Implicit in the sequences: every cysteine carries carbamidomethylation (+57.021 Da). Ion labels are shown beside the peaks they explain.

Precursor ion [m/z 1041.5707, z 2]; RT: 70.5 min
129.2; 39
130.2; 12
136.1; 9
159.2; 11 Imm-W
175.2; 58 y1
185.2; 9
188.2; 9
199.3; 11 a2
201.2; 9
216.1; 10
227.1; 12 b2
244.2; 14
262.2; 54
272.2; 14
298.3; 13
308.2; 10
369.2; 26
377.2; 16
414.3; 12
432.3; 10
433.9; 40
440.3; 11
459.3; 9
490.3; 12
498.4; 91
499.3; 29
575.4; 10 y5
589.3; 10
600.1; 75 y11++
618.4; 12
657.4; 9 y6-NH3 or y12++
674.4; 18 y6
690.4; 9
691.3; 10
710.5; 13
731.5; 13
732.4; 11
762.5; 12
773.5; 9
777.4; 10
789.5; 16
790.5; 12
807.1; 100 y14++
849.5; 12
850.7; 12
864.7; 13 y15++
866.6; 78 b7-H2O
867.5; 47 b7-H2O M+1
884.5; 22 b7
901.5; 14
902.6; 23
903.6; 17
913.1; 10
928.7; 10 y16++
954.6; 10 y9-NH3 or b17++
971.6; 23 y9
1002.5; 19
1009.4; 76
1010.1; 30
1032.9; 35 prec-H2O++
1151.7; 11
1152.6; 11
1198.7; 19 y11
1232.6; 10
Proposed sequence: LLKDWLDARPAEVGLTER
Match probability: 99%
Mods: none
Molecular formula: C93H152N26O28
Calculated monoisotopic mass: 2081.1269 Da
Precursor error: -0.0 ppm
Explained intensity: 40%
Neutral mass: 2081.127 Da
Order taken from the database: W5-D7, A8-R9, P10-E12, G14-E17

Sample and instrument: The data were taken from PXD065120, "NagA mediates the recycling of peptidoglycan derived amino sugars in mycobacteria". Organism of origin: Mycolicibacterium smegmatis. Sample conditions: material: whole cells; medium: Middlebrook 7H9; time: mid-exponential phase (OD600 0.8); genotype: wild type. Protein cleavage by trypsin. Spectra from Orbitrap Fusion. Fragment m/z values are accurate only to about 0.5.